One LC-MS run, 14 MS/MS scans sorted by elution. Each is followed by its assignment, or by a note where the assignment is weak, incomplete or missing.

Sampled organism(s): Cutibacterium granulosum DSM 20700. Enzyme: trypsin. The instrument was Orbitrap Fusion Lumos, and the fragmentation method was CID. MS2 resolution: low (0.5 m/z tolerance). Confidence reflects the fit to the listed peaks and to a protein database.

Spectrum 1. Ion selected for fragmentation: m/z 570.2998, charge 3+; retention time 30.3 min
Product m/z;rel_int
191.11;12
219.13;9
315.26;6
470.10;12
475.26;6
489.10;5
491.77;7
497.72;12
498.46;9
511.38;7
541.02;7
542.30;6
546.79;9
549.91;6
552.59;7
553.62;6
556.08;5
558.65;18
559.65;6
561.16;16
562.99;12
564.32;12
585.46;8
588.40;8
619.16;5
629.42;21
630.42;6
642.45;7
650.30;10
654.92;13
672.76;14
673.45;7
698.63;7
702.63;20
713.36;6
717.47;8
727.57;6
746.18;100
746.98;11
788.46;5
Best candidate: AFSSFHQFKPGTNLK
Estimated probability: 90%
Elemental formula: C80H117N21O21 | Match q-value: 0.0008
Peak labels: {"y13^2+": 746.18, "y6": 629.42, "y12^2+": 702.63, "y13^3+": 497.72, "precursor-H2O^3+": 564.32, "a2": 191.11, "y14^3+": 546.79, "b2": 219.13, "y10^2+": 585.46, "y6 iso1": 630.42, "y6^2+": 315.26, "y4": 475.26}

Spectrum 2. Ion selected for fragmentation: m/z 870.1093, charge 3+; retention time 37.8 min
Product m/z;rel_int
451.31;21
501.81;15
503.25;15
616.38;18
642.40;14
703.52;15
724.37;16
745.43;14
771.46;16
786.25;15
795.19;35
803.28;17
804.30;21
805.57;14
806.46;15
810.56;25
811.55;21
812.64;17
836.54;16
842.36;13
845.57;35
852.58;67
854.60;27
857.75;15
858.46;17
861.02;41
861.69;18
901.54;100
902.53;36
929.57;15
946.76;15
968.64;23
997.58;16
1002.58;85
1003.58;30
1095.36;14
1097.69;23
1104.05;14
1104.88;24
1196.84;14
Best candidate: GGTSVTLTASSTNDKSVTPTSLEQAR
Estimated probability: 90%
Elemental formula: C106H182N32O44 | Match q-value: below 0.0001
Peak labels: {"y8": 901.54, "y9": 1002.58, "y8 iso1": 902.53, "b17-H2O^2+": 795.19, "b18-H2O^2+": 845.57, "y9 iso1": 1003.58, "b18^2+": 854.60, "y8^2+": 451.31, "y5 or b7": 616.38, "y16-H2O^2+ or b10-NH3": 858.46, "y6": 703.52, "y9^2+": 501.81, "y18^2+": 946.76, "b6 or y4": 503.25, "b16-H2O^2+": 745.43, "y21^2+": 1104.05}

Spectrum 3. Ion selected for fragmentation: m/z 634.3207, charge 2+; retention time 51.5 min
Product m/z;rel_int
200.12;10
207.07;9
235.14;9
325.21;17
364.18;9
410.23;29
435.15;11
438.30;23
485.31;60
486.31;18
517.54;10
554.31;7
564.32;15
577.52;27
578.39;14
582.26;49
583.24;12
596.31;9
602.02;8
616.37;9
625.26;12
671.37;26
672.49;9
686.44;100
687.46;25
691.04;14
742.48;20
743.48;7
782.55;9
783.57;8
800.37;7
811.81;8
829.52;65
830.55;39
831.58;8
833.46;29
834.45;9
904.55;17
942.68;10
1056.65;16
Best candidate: SFEAFPSVVER
Estimated probability: 90%
Elemental formula: C58H86N14O18 | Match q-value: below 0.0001
Peak labels: {"y6": 686.44, "y4-NH3": 485.31, "b5": 582.26, "y7": 833.46, "y6 iso1": 687.46, "y4-NH3 iso1": 486.31, "y8": 904.55, "b5-H2O": 564.32, "precursor-H2O^2+": 625.26, "b5 iso1": 583.24, "b4": 435.15, "y9^2+": 517.54, "b3": 364.18, "y7 iso1": 834.45, "b2": 235.14, "a2": 207.07, "a5": 554.31}

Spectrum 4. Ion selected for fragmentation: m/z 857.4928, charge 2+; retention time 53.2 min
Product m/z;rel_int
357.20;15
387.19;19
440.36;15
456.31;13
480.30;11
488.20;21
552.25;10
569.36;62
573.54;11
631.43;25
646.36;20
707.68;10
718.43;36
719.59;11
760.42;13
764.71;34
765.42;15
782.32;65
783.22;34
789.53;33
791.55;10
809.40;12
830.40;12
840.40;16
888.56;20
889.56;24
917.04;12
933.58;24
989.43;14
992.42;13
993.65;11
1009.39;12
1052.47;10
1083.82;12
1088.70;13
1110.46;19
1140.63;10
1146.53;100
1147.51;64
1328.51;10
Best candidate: SVPLTGAVTVASGGSAVLK
Estimated probability: 90%
Elemental formula: C75H132N20O25 | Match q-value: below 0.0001
Peak labels: {"y8": 718.43, "y17^2+": 764.71, "y9": 789.53, "y7": 631.43, "y10": 888.56, "y12": 1088.70, "y8 iso1": 719.59, "b5-H2O": 480.30, "b13": 1140.63}

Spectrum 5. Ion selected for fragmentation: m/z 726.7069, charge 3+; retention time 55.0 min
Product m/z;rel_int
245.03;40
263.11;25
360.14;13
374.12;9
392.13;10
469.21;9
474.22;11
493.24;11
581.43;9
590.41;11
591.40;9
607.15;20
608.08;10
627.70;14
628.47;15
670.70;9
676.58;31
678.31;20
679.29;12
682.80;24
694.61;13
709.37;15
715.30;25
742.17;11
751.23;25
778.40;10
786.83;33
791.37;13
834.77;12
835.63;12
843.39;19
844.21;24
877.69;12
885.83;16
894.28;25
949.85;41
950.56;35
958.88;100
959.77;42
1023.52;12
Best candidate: QNSGVKPIHLAEILANTEED
Estimated probability: 90%
Elemental formula: C93H152N26O34 | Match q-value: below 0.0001
Peak labels: {"b18^2+": 958.88, "b15^2+": 786.83, "b14^2+": 751.23, "b17^2+": 894.28, "y2": 263.11, "y5": 607.15, "y6": 678.31, "b16^2+": 843.39, "b13^2+": 694.61, "y7": 791.37, "b19^2+": 1023.52, "y4": 493.24, "b14-H2O^2+": 742.17, "y3": 392.13, "y5 iso1": 608.08, "b5-NH3": 469.21, "y3-H2O": 374.12}

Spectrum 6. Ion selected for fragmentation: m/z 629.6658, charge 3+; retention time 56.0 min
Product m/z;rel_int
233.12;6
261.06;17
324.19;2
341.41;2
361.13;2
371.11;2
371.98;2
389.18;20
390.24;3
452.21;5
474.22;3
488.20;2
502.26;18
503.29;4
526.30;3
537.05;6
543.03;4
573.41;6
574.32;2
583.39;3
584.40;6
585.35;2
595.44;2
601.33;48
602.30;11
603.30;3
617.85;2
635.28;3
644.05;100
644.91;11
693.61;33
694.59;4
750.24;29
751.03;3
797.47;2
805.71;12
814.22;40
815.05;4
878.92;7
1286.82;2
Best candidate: MEQLVPGFSTGLTTIHR
Estimated probability: 99%
Elemental formula: C83H135N23O25S | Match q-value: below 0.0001
Peak labels: {"y12^2+": 644.05, "b5": 601.33, "y15^2+": 814.22, "y13^2+": 693.61, "y14^2+": 750.24, "b3": 389.18, "b4": 502.26, "b2": 261.06, "b5 iso1": 602.30, "y16^2+": 878.92, "b5-NH3": 584.40, "a5": 573.41, "a2": 233.12, "y15^3+": 543.03, "b4 iso1": 503.29, "a4": 474.22, "b5-H2O": 583.39, "y4": 526.30, "b3 iso1": 390.24, "a3": 361.13, "y7": 797.47, "b5-NH3 iso1": 585.35, "y12": 1286.82}

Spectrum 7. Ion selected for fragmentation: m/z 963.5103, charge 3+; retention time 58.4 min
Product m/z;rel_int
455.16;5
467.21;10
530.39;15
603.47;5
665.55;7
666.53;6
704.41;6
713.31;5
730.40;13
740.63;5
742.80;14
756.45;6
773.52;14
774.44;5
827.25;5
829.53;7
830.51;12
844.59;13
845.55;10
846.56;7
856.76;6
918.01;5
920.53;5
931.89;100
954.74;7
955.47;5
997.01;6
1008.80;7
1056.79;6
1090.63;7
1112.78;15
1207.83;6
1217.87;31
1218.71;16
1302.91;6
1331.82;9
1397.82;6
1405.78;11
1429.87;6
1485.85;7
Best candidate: VVAGKPLPPDMLADSPEDVLAGADNLRK
Estimated probability: 90%
Elemental formula: C126H210N34O41S | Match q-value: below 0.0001
Peak labels: {"y23^2+": 1217.87, "y21^2+": 1112.78, "y4": 530.39, "y7": 773.52, "y8": 844.59, "b7": 665.55, "y10": 1056.79, "y7-NH3": 756.45, "y13": 1397.82, "y7 iso1": 774.44}

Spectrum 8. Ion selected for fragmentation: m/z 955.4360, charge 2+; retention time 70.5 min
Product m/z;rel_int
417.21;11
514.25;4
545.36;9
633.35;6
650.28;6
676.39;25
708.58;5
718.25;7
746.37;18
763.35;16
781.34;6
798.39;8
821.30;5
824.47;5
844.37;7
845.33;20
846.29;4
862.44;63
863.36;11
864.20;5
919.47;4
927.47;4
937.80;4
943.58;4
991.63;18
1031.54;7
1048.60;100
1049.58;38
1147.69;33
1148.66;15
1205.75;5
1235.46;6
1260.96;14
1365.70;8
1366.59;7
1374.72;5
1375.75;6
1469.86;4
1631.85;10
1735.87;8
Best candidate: MM[Oxidation]EQNLVGEWMQEIR
Estimated probability: 60%
Alternatives: M[Oxidation]MEQNLVGEWMQEIR - 40%
Peak labels under the best match: {"y8": 1048.60, "y6 or b7": 862.44, "y8 iso1": 1049.58, "y9": 1147.69, "y5": 676.39, "b7-NH3 or y6-NH3": 845.33, "y7": 991.63, "b6-NH3": 746.37, "b6": 763.35, "y9 iso1": 1148.66, "y10": 1260.96, "y3": 417.21, "y13": 1631.85, "y4": 545.36, "b14": 1735.87, "b11": 1365.70, "b11 iso1": 1366.59, "b5": 650.28, "b5-NH3": 633.35, "y11 iso1": 1375.75, "y11": 1374.72, "b8": 919.47}

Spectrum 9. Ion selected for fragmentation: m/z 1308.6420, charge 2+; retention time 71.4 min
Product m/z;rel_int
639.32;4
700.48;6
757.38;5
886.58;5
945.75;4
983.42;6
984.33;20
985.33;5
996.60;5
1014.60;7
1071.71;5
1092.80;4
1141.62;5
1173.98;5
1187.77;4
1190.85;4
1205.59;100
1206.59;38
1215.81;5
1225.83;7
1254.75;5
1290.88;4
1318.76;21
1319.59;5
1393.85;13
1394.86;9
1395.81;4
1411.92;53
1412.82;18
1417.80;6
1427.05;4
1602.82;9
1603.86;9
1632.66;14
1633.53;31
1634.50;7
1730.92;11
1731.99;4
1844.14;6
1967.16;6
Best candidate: GEPLTFQLGAGQVIPGWDDGVQGM[Oxidation]K
Estimated probability: 85%
Elemental formula: C116H178N30O37S | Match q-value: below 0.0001
Peak labels: {"y11": 1205.59, "b14": 1411.92, "y11 iso1": 1206.59, "y12": 1318.76, "b14 iso1": 1412.82, "b14-H2O": 1393.85, "y17": 1730.92, "y15": 1602.82, "y15 iso1": 1603.86, "b10": 1014.60, "y18": 1844.14, "y13": 1417.80, "y13-H2O^2+": 700.48, "y12 iso1": 1319.59, "b8": 886.58, "b11": 1071.71, "y23^2+": 1215.81, "b10-H2O": 996.60, "y17 iso1": 1731.99}

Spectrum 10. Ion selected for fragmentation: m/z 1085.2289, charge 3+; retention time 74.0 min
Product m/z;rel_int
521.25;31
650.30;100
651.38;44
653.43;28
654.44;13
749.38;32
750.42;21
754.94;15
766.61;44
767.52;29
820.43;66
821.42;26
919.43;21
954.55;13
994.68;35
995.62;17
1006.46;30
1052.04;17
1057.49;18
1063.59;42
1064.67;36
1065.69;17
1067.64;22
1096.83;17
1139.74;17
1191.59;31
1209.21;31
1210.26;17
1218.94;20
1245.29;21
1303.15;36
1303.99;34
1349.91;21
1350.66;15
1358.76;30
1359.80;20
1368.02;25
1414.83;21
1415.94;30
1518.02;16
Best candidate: AVALAALRPMPGQTLWDLGTGAGSVAVEWC[Carbamidomethyl]R
Estimated probability: 90%
Elemental formula: C144H229N41O41S2 | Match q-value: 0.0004
Peak labels: {"y4": 650.30, "y6": 820.43, "b8": 766.61, "y4 iso1": 651.38, "y9": 1063.59, "b27^2+": 1303.15, "b10": 994.68, "y5": 749.38, "y3": 521.25, "y11": 1191.59, "y8": 1006.46, "y6 iso1": 821.42, "y26^2+": 1414.83, "y7": 919.43, "b10 iso1": 995.62}

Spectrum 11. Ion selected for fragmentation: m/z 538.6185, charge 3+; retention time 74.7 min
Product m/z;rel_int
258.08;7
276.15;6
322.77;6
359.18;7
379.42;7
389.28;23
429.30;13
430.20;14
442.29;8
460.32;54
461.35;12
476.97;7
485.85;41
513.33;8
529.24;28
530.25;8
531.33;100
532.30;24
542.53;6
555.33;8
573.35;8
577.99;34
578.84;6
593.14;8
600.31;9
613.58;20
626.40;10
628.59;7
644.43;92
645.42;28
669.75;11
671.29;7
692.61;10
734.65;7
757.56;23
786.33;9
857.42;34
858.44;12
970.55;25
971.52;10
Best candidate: DDQAVAADALLAAIEK
Estimated probability: 99%
Elemental formula: C69H116N18O26 | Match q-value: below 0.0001
Peak labels: {"y5": 531.33, "y6": 644.43, "y4": 460.32, "b10^2+": 485.85, "b9": 857.42, "b12^2+": 577.99, "y6 iso1": 645.42, "b5": 529.24, "b10": 970.55, "y5 iso1": 532.30, "y7": 757.56, "y3": 389.28, "b13^2+": 613.58, "b4": 430.20, "b9^2+": 429.30, "b9 iso1": 858.44, "y4 iso1": 461.35, "b14^2+": 669.75, "y14^2+": 692.61, "y6-H2O": 626.40, "b10 iso1": 971.52, "b8": 786.33, "b6": 600.31, "y5-H2O": 513.33, "y4-H2O": 442.29, "y12^2+": 593.14, "b5 iso1": 530.25, "y13^2+": 628.59, "b10-H2O^2+": 476.97, "b15^2+": 734.65, "y7^2+": 379.42, "b7": 671.29, "b3": 359.18, "y2": 276.15, "b11^2+": 542.53, "y6^2+": 322.77}

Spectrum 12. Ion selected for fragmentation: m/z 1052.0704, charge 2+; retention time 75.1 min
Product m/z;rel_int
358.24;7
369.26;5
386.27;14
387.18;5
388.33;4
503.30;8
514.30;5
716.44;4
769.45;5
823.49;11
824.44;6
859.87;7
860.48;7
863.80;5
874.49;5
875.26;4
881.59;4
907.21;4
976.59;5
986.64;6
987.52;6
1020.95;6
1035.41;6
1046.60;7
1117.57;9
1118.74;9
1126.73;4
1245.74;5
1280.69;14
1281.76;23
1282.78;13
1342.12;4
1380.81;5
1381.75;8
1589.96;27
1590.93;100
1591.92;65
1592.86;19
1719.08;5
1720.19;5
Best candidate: SGAGLKPLVYAMAELVEQAR
Estimated probability: 90%
Elemental formula: C93H155N25O28S | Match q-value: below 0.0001
Peak labels: {"y14": 1589.96, "b5": 386.27, "y11": 1280.69, "b9": 823.49, "y10": 1117.57, "y4": 503.30, "y9": 1046.60, "a5": 358.24, "b9 iso1": 824.44, "b10": 986.64, "b5 iso1": 387.18, "b5-NH3": 369.26, "b6": 514.30, "y16-H2O^2+": 907.21}

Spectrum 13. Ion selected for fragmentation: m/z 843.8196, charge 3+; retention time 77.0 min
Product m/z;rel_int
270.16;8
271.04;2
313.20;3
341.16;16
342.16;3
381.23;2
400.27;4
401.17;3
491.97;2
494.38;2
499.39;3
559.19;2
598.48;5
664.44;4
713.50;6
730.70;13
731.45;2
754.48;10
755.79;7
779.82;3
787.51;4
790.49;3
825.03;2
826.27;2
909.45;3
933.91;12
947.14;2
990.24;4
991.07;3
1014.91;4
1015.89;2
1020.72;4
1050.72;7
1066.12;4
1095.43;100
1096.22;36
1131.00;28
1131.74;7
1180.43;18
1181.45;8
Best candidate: AVVAPILDQLGLELDRIDVVPAGR
Estimated probability: 99%
Elemental formula: C113H193N31O34 | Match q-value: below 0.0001
Peak labels: {"y20^2+": 1095.43, "y21^2+": 1131.00, "y22^2+": 1180.43, "b4": 341.16, "y20^3+": 730.70, "y17^2+": 933.91, "y21^3+": 754.48, "b3": 270.16, "y14^2+": 755.79, "y7": 713.50, "y6": 598.48, "y4": 400.27, "y18^2+": 990.24, "b10": 1020.72, "b7": 664.44, "y5": 499.39, "y9^2+": 491.97}

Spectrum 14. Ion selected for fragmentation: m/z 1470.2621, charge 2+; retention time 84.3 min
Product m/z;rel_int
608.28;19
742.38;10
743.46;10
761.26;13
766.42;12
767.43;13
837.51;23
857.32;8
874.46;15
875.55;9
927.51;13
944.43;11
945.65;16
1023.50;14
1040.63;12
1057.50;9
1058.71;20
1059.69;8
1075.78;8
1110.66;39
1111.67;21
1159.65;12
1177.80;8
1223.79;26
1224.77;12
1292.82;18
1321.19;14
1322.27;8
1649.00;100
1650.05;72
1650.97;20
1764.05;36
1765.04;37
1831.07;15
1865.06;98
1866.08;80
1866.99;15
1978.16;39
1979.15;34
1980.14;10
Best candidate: STFNNTIIAITDPTGAVISWASAGTVGFK
Estimated probability: 90%
Elemental formula: C133H207N33O42 | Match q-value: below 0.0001
Peak labels: {"y17": 1649.00, "y19": 1865.06, "y19 iso1": 1866.08, "y17 iso1": 1650.05, "y11": 1110.66, "y20": 1978.16, "y18 iso1": 1765.04, "y18": 1764.05, "y20 iso1": 1979.15, "y12": 1223.79, "y9": 837.51, "y11 iso1": 1111.67, "b10-NH3": 1058.71, "y6": 608.28, "b9-NH3": 945.65, "b8-NH3": 874.46, "y10": 1023.50, "y12 iso1": 1224.77, "b11-NH3": 1159.65, "y8": 766.42, "b8-NH3 iso1": 875.55, "b10-NH3 iso1": 1059.69, "b10": 1075.78}